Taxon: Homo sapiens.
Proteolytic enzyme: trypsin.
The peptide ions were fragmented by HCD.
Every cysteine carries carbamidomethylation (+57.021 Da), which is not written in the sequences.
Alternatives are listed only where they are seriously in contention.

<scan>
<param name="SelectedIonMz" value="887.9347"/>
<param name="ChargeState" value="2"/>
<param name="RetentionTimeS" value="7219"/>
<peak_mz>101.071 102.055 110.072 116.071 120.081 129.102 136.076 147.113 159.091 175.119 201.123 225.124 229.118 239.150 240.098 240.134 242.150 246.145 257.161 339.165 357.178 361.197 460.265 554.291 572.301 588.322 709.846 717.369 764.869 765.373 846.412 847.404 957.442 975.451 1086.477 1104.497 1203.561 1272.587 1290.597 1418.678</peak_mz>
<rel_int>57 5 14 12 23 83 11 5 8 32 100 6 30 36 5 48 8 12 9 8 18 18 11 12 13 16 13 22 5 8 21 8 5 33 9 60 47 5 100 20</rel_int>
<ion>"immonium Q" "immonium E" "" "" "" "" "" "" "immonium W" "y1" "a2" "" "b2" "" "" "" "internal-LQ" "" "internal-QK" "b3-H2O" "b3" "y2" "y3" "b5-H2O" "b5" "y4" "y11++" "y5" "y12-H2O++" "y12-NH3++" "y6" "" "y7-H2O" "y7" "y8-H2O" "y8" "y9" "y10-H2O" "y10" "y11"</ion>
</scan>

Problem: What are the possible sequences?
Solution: DLQKSVEEEEQVWR (99%)

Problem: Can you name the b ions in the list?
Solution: b2, b3 and b5.

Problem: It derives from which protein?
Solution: Ribosome-binding protein 1 (RRBP1, Q9P2E9), residues 1144 to 1157.

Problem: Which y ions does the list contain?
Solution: y1, y2, y3, y4, y5, y6, y7, y8, y9, y10 and y11.